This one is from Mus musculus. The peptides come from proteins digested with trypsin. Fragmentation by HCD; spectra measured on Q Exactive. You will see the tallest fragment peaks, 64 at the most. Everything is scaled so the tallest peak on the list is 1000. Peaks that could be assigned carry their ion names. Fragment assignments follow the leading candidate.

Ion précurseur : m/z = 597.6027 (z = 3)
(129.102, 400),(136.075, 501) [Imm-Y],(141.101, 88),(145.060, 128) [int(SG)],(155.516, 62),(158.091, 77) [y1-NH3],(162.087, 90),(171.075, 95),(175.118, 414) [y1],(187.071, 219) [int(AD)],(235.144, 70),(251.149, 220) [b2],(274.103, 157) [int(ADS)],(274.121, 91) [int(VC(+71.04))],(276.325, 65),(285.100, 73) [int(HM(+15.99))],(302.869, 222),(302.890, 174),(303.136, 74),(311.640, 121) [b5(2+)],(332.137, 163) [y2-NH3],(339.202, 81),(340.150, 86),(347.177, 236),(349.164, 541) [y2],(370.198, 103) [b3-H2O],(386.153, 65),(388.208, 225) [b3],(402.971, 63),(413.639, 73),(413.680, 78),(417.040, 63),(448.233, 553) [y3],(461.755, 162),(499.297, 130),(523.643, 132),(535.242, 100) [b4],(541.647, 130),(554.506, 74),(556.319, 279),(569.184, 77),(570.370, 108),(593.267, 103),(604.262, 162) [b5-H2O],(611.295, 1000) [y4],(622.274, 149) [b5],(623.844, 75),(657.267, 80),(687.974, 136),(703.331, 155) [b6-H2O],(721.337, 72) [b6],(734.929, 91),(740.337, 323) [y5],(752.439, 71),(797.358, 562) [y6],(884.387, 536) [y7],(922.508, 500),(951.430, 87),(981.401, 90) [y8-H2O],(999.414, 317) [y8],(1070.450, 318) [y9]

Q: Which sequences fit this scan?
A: LHHM(+15.99)SVADSGEYVC(+71.04)R (90%)

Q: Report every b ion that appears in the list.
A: b2, b3, b4, b5 and b6.